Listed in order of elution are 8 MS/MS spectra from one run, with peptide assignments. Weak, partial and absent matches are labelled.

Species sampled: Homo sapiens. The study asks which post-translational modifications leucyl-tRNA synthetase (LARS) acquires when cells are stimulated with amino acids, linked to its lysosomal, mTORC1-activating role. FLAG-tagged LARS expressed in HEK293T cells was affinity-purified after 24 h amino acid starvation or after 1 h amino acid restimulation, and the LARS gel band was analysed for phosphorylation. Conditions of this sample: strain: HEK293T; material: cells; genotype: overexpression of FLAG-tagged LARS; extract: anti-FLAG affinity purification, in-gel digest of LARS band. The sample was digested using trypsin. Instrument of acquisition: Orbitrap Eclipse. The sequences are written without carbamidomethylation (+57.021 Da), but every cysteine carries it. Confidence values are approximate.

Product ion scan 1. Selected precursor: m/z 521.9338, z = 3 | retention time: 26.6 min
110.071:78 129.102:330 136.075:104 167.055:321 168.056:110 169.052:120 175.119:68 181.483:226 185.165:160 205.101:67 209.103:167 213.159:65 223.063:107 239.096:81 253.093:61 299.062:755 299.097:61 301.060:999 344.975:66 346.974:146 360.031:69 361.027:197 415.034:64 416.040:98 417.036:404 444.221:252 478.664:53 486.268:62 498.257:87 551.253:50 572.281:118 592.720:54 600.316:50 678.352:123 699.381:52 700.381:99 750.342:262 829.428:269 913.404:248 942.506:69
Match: AHNDLVDKVQPGDR
Estimated probability: 85%
Mods: none
Neutral mass: 1562.780 Da
Annotation: 110.071 (H immonium); 175.119 (y1); 209.103 (b2); 444.221 (y4); 498.257 (y13+++); 551.253 (b5); 572.281 (y5); 600.316 (b11-H2O++); 678.352 (y12++)

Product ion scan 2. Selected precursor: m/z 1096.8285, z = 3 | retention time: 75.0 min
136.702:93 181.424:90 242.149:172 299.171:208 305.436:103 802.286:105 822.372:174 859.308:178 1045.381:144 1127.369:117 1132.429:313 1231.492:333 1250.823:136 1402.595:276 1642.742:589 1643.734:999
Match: unknown
Neutral mass: 3287.464 Da

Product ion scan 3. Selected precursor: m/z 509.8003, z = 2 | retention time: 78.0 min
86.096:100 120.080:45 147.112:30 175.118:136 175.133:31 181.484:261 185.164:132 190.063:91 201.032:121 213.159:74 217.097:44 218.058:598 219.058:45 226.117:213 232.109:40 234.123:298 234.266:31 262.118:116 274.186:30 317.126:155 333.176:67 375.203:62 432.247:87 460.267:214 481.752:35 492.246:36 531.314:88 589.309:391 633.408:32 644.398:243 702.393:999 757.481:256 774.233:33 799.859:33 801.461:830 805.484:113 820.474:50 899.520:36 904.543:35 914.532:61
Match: NFILVVGEK
Estimated probability: 99%
Mods: none
Neutral mass: 1017.586 Da
Annotation: 86.096 (L/I immonium); 120.080 (F immonium); 147.112 (y1); 234.123 (a2); 262.118 (b2); 333.176 (y3); 375.203 (b3); 432.247 (y4); 531.314 (y5); 644.398 (y6); 757.481 (y7); 904.543 (y8)

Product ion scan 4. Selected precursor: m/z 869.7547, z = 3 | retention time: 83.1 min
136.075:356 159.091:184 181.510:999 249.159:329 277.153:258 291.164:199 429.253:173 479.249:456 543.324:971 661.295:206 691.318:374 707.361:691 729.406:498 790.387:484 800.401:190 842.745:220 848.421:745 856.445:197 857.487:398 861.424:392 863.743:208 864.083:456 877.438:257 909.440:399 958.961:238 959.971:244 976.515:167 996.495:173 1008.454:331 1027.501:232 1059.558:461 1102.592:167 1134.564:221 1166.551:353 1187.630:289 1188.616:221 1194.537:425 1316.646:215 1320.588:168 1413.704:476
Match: YLYNHVAM[Oxidation]WPEQSDKWPTAVR
Estimated probability: 99%
Mods: oxidation on M8
Neutral mass: 2606.242 Da
Annotation: 136.075 (Y immonium); 159.091 (W immonium); 249.159 (a2); 277.153 (b2); 429.253 (y7++); 543.324 (y5); 691.318 (b5); 707.361 (y12++); 729.406 (y6); 790.387 (b6); 800.401 (y13++); 848.421 (p-CH4SO+++); 857.487 (y7); 861.424 (b7); 863.743 (p-H2O+++); 864.083 (p-NH3+++); 877.438 (y15-CH4SO++); 909.440 (y15++); 958.961 (y16++); 1008.454 (b8); 1027.501 (y17++); 1059.558 (y9); 1187.630 (y10); 1194.537 (b9); 1316.646 (y11); 1413.704 (y12)

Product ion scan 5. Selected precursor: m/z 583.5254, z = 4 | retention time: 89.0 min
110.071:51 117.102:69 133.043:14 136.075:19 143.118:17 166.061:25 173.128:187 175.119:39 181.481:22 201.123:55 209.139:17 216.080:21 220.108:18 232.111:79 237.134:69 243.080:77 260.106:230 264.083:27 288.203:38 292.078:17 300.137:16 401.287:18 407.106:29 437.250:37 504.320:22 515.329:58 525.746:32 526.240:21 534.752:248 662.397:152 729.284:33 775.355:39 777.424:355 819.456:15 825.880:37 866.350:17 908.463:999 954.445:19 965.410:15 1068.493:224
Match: SQERSMSYCDESRLSNLLR
Estimated probability: 35%
Neutral mass: 2330.072 Da
Annotation: 133.043 (C(cam) immonium); 136.075 (Y immonium); 175.119 (y1); 288.203 (y2); 401.287 (y3); 515.329 (y4)

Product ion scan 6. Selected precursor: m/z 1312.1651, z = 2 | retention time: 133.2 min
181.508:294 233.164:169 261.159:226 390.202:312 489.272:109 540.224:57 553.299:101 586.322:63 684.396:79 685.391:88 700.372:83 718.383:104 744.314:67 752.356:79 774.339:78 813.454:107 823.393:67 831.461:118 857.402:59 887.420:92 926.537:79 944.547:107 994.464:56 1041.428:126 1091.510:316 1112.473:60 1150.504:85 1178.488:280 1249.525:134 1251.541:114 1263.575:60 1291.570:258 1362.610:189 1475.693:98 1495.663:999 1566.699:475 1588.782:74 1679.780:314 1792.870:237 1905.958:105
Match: [Delta:H(2)C(2)]-SSPGIHLERSQASTTVDINTQVEK
Estimated probability: 30%
Neutral mass: 2622.316 Da
Annotation: 586.322 (y5-H2O); 700.372 (b7-H2O); 718.383 (b7); 813.454 (y7-H2O); 831.461 (y7); 1792.870 (b17); 1905.958 (b18)

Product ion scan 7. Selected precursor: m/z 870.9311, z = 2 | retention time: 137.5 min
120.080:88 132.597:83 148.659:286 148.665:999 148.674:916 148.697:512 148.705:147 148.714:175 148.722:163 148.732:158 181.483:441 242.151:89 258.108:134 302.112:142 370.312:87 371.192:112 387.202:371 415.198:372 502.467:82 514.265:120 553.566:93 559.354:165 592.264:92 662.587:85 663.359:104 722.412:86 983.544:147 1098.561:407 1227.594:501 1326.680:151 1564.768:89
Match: FN[Ammonia-loss]GIVEDFNYGTLLR
Estimated probability: 70%
Neutral mass: 1739.848 Da
Annotation: 120.080 (F immonium); 302.112 (b3); 387.202 (a4); 415.198 (b4); 514.265 (b5); 559.354 (y5); 722.412 (y6); 983.544 (y8); 1098.561 (y9); 1227.594 (y10); 1326.680 (y11)

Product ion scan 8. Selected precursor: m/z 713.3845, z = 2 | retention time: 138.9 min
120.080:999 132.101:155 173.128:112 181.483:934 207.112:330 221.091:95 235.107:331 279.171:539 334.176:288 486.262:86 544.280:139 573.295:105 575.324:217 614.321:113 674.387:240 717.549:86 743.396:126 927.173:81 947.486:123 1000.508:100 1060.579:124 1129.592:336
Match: YGLLQVSEGLSFL
Estimated probability: 99%
Mods: none
Neutral mass: 1424.754 Da
Annotation: 120.080 (F immonium); 132.101 (y1); 207.112 (internal-SF-CO); 221.091 (b2); 235.107 (internal-SF); 279.171 (y2); 334.176 (b3); 575.324 (b5); 674.387 (b6); 743.396 (b7-H2O); 947.486 (b9); 1060.579 (b10); 1129.592 (b11-H2O)